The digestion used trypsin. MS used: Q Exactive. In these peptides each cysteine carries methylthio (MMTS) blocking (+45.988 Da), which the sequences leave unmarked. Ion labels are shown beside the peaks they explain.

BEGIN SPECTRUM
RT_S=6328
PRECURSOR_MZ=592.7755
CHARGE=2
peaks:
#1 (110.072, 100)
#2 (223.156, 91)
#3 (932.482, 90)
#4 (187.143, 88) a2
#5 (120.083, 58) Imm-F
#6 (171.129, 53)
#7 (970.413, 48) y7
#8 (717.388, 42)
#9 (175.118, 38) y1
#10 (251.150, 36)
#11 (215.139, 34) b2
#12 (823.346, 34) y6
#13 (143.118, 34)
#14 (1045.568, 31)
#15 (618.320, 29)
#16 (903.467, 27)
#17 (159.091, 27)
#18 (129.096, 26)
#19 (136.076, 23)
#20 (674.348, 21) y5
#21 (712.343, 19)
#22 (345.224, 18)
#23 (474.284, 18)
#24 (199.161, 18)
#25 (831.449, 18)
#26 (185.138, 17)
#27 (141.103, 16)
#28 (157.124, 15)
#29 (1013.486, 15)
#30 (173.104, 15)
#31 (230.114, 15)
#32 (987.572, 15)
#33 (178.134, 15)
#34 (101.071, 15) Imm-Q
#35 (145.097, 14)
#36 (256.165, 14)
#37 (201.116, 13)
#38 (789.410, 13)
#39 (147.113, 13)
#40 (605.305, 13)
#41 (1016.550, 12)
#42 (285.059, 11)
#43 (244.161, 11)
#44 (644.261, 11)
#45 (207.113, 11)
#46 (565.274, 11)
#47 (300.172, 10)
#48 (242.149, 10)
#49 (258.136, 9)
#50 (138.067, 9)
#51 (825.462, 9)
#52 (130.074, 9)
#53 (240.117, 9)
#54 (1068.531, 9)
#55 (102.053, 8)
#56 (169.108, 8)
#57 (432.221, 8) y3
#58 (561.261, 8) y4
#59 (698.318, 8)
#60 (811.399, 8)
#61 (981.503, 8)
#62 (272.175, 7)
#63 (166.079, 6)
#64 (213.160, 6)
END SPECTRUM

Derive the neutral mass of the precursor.
A neutral mass of 1183.536 Da follows from (m/z − 1.00728) × 2.

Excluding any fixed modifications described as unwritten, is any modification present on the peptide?
No reportable modification.

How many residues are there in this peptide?
The peptide has 9 residues.

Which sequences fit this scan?
1. TLFCLEQER - firm

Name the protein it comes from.
Unconventional myosin-Ig (MYO1G, Q5ZMC2), residues 687 to 695.

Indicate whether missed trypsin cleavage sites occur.
Zero.